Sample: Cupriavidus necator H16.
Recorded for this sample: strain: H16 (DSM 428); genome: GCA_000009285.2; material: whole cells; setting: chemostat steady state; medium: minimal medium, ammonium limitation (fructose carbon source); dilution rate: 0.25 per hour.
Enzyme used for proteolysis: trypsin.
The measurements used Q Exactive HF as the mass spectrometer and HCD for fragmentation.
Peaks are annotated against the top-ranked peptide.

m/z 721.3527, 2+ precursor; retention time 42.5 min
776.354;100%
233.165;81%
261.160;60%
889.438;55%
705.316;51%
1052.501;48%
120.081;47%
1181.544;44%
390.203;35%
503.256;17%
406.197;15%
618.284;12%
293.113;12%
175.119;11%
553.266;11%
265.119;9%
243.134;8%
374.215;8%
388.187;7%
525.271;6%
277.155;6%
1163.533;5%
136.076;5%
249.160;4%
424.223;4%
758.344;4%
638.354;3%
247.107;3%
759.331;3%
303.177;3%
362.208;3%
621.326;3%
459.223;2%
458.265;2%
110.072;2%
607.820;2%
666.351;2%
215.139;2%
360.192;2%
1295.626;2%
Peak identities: y1 +R (175.119), y2 +Q (303.177), y3 +A (374.215), y4 +E (503.256), y5 +D (618.284), y6 +S (705.316), y7 +A (776.354), y8 +L (889.438), y9 +Y (1052.501), y10 +E (1181.544), b2 +FL (261.160), b3 +E (390.203), b4 +Y (553.266), b5 +L (666.351), y7-H2O (758.344), y7-NH3 (759.331), y10-H2O (1163.533), a2 (233.165), a3 (362.208), a4 (525.271), a5 (638.354), LE-CO internal (215.139), LE internal (243.134), YL-CO internal (249.160), EY-CO internal (265.119), YL internal (277.155), EY internal (293.113), LEY-H2O internal (388.187), LEY internal (406.197), imm(F) (120.081), imm(Y) (136.076)
Suggested sequence: FLEYLASDEAQR
Estimated confidence: 0.99
Formula: C64H96N16O22; Calculated monoisotopic mass: 1440.6885 Da; Precursor error: +1.6 ppm; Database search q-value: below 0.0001; Protein match: ABC-type transporter, periplasmic component: FeTfamily (H16_A0759, Q0KDL4); Residues: 279-290; Precursor neutral mass: 1440.691 Da; Stretches of unproven order: F1-L2